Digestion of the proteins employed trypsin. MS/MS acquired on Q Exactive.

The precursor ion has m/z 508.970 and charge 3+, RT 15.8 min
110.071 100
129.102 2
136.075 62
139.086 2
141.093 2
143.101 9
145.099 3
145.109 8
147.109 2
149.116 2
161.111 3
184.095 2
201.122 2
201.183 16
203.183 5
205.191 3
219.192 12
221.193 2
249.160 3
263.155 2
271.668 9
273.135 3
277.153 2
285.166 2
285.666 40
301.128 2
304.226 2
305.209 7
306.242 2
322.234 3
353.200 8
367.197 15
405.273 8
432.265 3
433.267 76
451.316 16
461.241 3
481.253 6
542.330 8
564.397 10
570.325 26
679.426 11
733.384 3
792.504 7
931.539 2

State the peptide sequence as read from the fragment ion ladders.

The precursor at m/z 508.970, charge 3+, has a neutral mass of 1523.888 Da.

y series | from C-terminus | start H2O + H+ (19.018):
y1 451.316: +432.298 = K(+304.21)
y2 564.397: +113.081 = L/I
y3 679.426: +115.029 = D
y4 792.504: +113.078 = L/I
MH+ exceeds the last y ion by 732.39, corresponding to a gap that this step does not resolve

The b series is read from the N-terminus and starts from a proton (1.007):
b1 433.267: +432.260 = Q with the terminal +304.21
b2 570.325: +137.058 = H
b3 733.384: +163.059 = Y

The spectrum is assigned to [iTRAQ8plex]-QHYIDLK[iTRAQ8plex], calculated mass 1523.892 Da. The masses do not tell L from I, so that choice is not read from the ladders.

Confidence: 0.99
Peak labels: {"y1": 451.316, "y2": 564.397, "y3": 679.426, "y4": 792.504, "b1": 433.267, "b2": 570.325, "b2^2": 285.666, "b3": 733.384, "b3^2": 367.197, "b5^2": 481.253, "b2-17^2": 277.153, "a1": 405.273, "a2": 542.330, "HY-28 internal": 273.135, "HY internal": 301.128, "H immonium": 110.071, "Y immonium": 136.075, "whole tag": 305.209}